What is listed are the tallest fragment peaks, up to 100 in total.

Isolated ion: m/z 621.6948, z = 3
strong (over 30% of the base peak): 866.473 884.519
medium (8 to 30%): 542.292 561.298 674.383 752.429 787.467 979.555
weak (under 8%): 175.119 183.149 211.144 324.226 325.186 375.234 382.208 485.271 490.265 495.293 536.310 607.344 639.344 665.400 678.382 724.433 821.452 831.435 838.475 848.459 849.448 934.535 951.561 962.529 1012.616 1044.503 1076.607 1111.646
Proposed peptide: KEGGLGPLNIPLLADVTR, probability 99%
Modifications: none | Calculated monoisotopic mass: 1862.0625 Da | Precursor mass error: +0.0 ppm | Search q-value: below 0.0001 | Source protein: Peroxiredoxin-2 (PRDX2, P32119) | Position in protein: 92-109 | Neutral mass: 1862.063 Da | Residues whose order the peaks leave open: K1-L5, V16-T17
Fragment matches:
m/z 884.519: y(8)
m/z 866.473: b(9)
m/z 674.383: y(6)
m/z 561.298: y(5)
m/z 979.555: b(10)
m/z 787.467: y(7)
m/z 752.429: b(8)
m/z 542.292: b(6)
m/z 849.448: b(9)-NH3
m/z 183.149: int(PL-CO)
m/z 490.265: y(4)
m/z 211.144: int(PL)
m/z 375.234: y(3)
m/z 951.561: a(10)
m/z 639.344: b(7)
m/z 962.529: b(10)-NH3
m/z 724.433: a(8)
m/z 325.186: int(PLN)
m/z 485.271: b(5)
m/z 838.475: a(9)
m/z 382.208: int(GPLN)
m/z 324.226: int(IPL)
m/z 848.459: b(9)-H2O
m/z 1076.607: b(11)
m/z 175.119: y(1)
m/z 1111.646: y(10)

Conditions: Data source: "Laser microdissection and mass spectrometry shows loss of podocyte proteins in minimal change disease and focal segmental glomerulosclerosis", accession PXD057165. Sample source (organism): Homo sapiens. Conditions of this sample: material: kidney glomeruli (laser-microdissected, FFPE biopsy); clinical group: membranous nephropathy. The digest was prepared with trypsin. Source instrument: Q Exactive.